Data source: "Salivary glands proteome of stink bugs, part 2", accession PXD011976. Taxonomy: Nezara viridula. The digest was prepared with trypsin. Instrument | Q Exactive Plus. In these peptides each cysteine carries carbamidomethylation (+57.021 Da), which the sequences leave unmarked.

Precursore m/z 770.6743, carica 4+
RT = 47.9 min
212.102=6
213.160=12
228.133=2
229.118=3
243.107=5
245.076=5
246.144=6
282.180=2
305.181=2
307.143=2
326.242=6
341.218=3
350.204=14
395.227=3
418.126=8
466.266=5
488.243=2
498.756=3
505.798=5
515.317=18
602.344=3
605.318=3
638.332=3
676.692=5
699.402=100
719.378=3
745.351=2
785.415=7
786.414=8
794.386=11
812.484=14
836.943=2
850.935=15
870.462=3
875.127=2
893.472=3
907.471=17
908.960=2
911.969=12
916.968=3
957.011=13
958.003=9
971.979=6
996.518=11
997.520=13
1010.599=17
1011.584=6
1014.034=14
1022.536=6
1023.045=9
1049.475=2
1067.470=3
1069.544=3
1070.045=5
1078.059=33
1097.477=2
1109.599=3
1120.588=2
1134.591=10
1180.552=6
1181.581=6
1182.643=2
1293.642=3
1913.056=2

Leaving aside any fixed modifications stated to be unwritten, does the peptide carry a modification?
No, nothing to report.

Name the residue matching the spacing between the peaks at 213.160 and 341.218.
Spacing 128.058 -> glutamine (Q), residue mass 128.059.

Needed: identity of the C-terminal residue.
Lysine (K)

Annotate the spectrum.
305.181 y3 +ASK, 515.317 y5 +PL, 602.344 y6 +S, 699.402 y7 +P, 350.204 y7 2+, 812.484 y8 +I, 213.160 b2 +LV, 341.218 b3 +Q, 870.462 b8, 1120.588 b10 +HI, 794.386 b14 2+, 850.935 b15 2+ +I, 907.471 b16 2+ +I, 605.318 b16 3+, 957.011 b17 2+ +V, 638.332 b17 3+, 1014.034 b18 2+ +N, 1078.059 b19 2+ +Q, 1134.591 b20 2+ +L, 1069.544 b19-NH3 2+, 1182.643 b21-NH3 2+, 228.133 int(VQ), 229.118 int(ID), 243.107 int(NQ), 282.180 int(PLA), 326.242 int(IIV), 395.227 int(IPSP), 466.266 int(PSPLA), 1070.045 b19-NH3 2+ iso1

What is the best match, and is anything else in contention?
LVQELAESHIDTHNIIVNQLIPSPLASK
Confidence in the match: almost certain

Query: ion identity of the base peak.
m/z 699.402 represents y7, namely the last 7 residues (PSPLASK), charge 1+.

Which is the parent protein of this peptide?
ATPase ASNA1 homolog (NEZAVI_LOCUS4866, A0A9P0ED76), residues 254 to 281.